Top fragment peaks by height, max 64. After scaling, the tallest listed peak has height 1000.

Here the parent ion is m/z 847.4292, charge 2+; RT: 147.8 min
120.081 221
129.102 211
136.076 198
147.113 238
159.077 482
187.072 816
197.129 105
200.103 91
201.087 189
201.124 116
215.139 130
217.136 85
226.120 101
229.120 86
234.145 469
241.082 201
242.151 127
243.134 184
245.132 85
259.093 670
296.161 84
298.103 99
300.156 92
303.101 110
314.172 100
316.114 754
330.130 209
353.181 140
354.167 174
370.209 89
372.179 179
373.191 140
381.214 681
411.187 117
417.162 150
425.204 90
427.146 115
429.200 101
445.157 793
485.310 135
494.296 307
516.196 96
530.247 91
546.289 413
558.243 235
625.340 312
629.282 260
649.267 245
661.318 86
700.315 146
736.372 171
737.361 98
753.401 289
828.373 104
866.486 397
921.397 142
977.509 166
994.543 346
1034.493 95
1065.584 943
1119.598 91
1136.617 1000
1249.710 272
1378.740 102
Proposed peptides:
* DAEELAAQLQMLFSK: near certain
Modified residues: none
Molecular formula: C74H120N18O25S
Calculated monoisotopic mass: 1692.8393 Da
Mass error: +2.7 ppm
Bond coverage: 13 of 14
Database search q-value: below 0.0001
Source protein: Chitobiosyldiphosphodolichol beta-mannosyltransferase (Alg1, Q921Q3)
Protein positions: 412-426
Taxon: Mus musculus
Residues the ladder does not order: D1-A2
Labelled peaks: 1136.617 [y10] | 1065.584 [y9] | 187.072 [b2] | 445.157 [b4] | 316.114 [b3] | 381.214 [y3] | 259.093 [internal-EE] | 159.077 [a2] | 234.145 [y2] | 866.486 [y7] | 994.543 [y8] | 625.340 [y5] | 494.296 [y4] | 753.401 [y6] | 1249.710 [y11] | 629.282 [b6] | 147.113 [y1] | 558.243 [b5] | 120.081 [imm F] | 129.102 [y1-H2O] | 330.130 [internal-AEE] | 241.082 [internal-EE-H2O] | 201.087 [internal-AE] | 243.134 [internal-EL] | 372.179 [internal-EEL] | 354.167 [internal-EEL-H2O] | 736.372 [y6-NH3] | 977.509 [y8-NH3] | 417.162 [a4] | 700.315 [b7] | 373.191 [internal-LQM] | 215.139 [internal-EL-CO] | 242.151 [internal-QL] | 427.146 [b4-H2O] | 828.373 [b8] | 1378.740 [y12] | 314.172 [internal-ELA] | 298.103 [b3-H2O] | 200.103 [internal-AQ] | 530.247 [a5] | 1119.598 [y10-NH3] | 370.209 [internal-QLQ] | 245.132 [internal-ML] | 217.136 [internal-ML-CO] | 296.161 [internal-ELA-H2O]

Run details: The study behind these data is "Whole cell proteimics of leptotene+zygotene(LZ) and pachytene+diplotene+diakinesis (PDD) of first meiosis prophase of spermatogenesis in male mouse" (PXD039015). Organism: Mus musculus. Peptides were generated by digestion with trypsin. Spectra were acquired by HCD fragmentation; the instrument was Q Exactive Plus.